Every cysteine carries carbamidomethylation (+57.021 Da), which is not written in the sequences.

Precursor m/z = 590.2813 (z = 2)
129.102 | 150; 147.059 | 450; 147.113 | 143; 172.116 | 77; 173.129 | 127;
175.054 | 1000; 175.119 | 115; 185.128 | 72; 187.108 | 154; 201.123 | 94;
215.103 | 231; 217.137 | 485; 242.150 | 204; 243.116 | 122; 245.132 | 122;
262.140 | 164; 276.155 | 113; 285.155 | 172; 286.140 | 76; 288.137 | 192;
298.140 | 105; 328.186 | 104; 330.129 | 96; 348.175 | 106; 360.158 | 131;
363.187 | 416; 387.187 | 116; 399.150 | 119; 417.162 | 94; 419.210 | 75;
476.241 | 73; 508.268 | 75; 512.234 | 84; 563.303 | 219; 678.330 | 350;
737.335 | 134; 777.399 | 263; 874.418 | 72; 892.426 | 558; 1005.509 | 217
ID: (+43.01)-MIDVDSLTDK, 0.99
Mods: carbamylation on the N-terminus
Error: -0.7 ppm
Matched intensity: 66%
Cleavages seen: 8 of 9
Source protein: Xaa-Pro aminopeptidase 1 (XPNPEP1, Q9NQW7)
Location: 571-580
Order taken from the database: S6-L7
Fragment assignments:
ion	m/z
y1-H2O	129.102
a1	147.059
y1	147.113
int SL-CO	173.129
b1	175.054
int DV-CO	187.108
int SL	201.123
int DV	215.103
y2	262.140
b2	288.137
int IDV	328.186
int DVD	330.129
y3	363.187
int DVDS	417.162
y5	563.303
y6	678.330
y7	777.399
y8-H2O	874.418
y8	892.426
y9	1005.509

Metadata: Taxonomy: Homo sapiens. The sample: clinical group: histologically normal; time: adult; material: monocytes; extract: basic reversed-phase peptide fractionation; method: basic reversed-phase fractionation, LTQ Orbitrap Elite; fraction: 17. Proteins were proteolysed with trypsin. Ions fragmented via HCD.